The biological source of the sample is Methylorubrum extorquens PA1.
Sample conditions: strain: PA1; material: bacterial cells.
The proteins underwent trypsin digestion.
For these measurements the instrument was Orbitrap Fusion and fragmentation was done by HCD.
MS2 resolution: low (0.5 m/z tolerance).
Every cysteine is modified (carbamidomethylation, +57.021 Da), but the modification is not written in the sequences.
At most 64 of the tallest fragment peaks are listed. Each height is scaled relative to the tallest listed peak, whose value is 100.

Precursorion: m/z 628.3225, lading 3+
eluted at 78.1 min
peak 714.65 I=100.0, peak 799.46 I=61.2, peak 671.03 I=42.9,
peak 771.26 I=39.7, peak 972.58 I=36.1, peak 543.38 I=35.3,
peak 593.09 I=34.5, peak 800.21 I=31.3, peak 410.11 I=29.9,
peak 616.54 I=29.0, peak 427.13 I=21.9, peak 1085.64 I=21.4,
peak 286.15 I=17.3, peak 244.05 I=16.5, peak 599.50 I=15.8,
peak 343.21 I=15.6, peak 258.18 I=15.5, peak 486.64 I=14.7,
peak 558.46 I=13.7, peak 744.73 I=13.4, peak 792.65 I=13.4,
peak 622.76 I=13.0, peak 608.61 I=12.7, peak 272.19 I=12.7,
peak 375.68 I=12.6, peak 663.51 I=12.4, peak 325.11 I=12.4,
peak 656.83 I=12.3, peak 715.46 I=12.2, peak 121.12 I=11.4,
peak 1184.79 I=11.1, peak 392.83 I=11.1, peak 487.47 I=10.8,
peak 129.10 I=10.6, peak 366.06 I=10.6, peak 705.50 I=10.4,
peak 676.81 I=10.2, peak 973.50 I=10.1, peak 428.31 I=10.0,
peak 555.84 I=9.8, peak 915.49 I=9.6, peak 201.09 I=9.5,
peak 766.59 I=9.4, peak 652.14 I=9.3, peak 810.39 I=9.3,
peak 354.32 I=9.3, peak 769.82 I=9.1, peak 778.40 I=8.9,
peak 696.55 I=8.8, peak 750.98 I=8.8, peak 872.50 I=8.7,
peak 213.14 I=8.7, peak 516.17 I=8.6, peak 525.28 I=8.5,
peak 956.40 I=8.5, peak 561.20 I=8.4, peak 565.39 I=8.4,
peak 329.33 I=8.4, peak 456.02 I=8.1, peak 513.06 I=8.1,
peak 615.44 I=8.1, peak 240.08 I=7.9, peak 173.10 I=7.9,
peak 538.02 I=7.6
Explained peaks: 714.65 = y13 2+ | 799.46 = y15 2+ | 671.03 = y12 2+ | 771.26 = y14 2+ | 972.58 = y8 | 543.38 = b6 or y9 2+ | 593.09 = y10 2+ | 1085.64 = y9 | 286.15 = b3 | 343.21 = b4 | 258.18 = a3 | 663.51 = y5 | 1184.79 = y10 | 973.50 = y8 M+1 | 915.49 = y7 | 778.40 = y6 | 525.28 = b6-H2O | 173.10 = b2
Putative IDs:
#1 DGLGLSGVVIGHDFHFGR, probability 99%
Precursor error: -1.5 ppm
Share of listed intensity explained: 47%